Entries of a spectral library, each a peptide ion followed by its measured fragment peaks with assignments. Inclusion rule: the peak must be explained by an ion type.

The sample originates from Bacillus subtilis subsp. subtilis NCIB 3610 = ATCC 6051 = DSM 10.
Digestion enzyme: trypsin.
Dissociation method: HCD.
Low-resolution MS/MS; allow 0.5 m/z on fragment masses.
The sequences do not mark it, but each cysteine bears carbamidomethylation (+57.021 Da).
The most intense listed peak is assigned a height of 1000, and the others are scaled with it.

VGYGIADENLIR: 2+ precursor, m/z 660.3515
- 288.12|58 "y2"
- 320.19|52 "b3"
- 349.12|90 "a4"
- 377.13|148 "b4"
- 378.13|41 "b4 isotope"
- 401.15|72 "y3"
- 462.17|147 "a5"
- 515.26|115 "y4"
- 644.32|325 "y5"
- 645.40|49 "y5 isotope"
- 651.34|90 "precursor-H2O^2"
- 759.29|296 "y6"
- 760.33|104 "y6 isotope"
- 830.39|1000 "y7"
- 831.40|286 "y7 isotope"
- 925.46|71 "y8-H2O"
- 943.37|174 "y8"
- 944.40|48 "y8 isotope"
- 1000.47|466 "y9"
- 1001.47|188 "y9 isotope"
- 1163.63|63 "y10"
- 1164.62|36 "y10 isotope"
Estimated confidence: high

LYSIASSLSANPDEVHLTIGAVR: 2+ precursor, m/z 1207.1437
- 249.26|391 "a2"
- 274.23|161 "y2"
- 364.07|799 "b3"
- 365.01|272 "b3 isotope"
- 385.15|241 "y4-NH3"
- 402.24|1000 "y4"
- 403.21|199 "y4 isotope"
- 449.15|277 "a4"
- 459.21|373 "b4-H2O"
- 515.24|473 "y5"
- 520.16|175 "a5"
- 530.34|198 "b5-H2O"
- 548.18|267 "b5"
- 599.29|194 "y6-NH3"
- 616.27|812 "y6"
- 653.81|174 "y12^2"
- 704.20|235 "b7-H2O"
- 729.30|572 "y7"
- 866.43|733 "y8"
- 867.47|466 "y8 isotope"
- 965.64|274 "y9"
- 1094.64|425 "y10"
- 1095.55|352 "y10 isotope"
- 1199.06|607 "precursor-NH3^2"
Estimated confidence: high

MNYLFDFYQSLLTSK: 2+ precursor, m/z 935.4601
- 229.11|186 "b2-NH3"
- 234.11|139 "y2"
- 246.11|896 "b2"
- 335.19|213 "y3"
- 381.15|713 "a3"
- 409.07|1000 "b3"
- 410.11|322 "b3 isotope"
- 448.22|223 "y4"
- 494.19|269 "a4"
- 522.18|225 "b4"
- 648.19|219 "y6"
- 669.39|131 "b5"
- 939.37|154 "y8"
- 1086.53|114 "y9"
Estimated confidence: high

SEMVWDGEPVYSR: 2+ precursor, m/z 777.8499
- 217.11|1000 "b2"
- 262.08|151 "y2"
- 348.19|652 "b3"
- 419.12|201 "a4"
- 425.18|176 "y3"
- 447.14|237 "b4"
- 507.14|177 "y4-NH3"
- 524.24|239 "y4"
- 621.27|659 "y5"
- 622.28|144 "y5 isotope"
- 769.06|139 "precursor-H2O^2"
- 807.30|684 "y7"
- 808.25|220 "y7 isotope"
- 922.43|533 "y8"
- 923.54|210 "y8 isotope"
- 1108.41|959 "y9"
- 1109.34|321 "y9 isotope"
Estimated confidence: high